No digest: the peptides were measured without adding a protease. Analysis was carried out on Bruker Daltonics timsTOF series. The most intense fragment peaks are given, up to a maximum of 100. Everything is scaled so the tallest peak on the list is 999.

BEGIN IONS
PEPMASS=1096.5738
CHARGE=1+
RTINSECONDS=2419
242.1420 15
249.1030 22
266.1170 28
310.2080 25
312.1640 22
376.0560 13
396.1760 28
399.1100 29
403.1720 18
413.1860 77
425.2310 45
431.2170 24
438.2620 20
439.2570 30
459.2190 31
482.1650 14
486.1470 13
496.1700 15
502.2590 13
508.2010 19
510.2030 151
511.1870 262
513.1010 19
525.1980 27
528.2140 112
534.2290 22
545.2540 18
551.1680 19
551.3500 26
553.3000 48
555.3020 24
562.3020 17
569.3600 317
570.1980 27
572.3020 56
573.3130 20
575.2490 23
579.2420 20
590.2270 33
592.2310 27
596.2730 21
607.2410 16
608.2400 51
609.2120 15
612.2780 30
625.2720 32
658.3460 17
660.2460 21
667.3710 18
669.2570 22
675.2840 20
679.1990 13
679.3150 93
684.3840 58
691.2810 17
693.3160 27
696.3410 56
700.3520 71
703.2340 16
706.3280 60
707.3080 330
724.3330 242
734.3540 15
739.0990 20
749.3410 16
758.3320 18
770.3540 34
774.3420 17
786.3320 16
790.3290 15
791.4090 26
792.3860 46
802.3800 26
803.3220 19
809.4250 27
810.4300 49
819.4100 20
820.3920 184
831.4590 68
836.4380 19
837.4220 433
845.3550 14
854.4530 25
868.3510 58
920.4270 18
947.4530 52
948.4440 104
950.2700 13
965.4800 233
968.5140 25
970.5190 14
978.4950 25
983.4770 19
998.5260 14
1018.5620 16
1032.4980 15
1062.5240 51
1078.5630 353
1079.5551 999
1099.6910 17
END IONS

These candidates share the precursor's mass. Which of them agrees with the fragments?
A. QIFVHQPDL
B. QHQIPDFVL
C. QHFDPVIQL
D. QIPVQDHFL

C: QHFDPVIQL. Matched ions (b and y): 3 for A, 4 for B, 11 for C and 4 for D.

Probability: 99%
Assignments:
* 569.3600 = y5
* 684.3840 = y6
* 831.4590 = y7
* 968.5140 = y8
* 266.1170 = b2
* 413.1860 = b3
* 528.2140 = b4
* 625.2720 = b5
* 724.3330 = b6
* 837.4220 = b7
* 965.4800 = b8
* 667.3710 = y6-NH3
* 510.2030 = b4-H2O
* 511.1870 = b4-NH3
* 607.2410 = b5-H2O
* 608.2400 = b5-NH3
* 706.3280 = b6-H2O
* 707.3080 = b6-NH3
* 819.4100 = b7-H2O
* 820.3920 = b7-NH3
* 947.4530 = b8-H2O
* 948.4440 = b8-NH3
* 696.3410 = a6
* 809.4250 = a7
* 1078.5630 = prec-H2O
* 1079.5551 = prec-NH3
* 310.2080 = int PVI
* 425.2310 = int DPVI
* 438.2620 = int PVIQ
* 459.2190 = int FDPV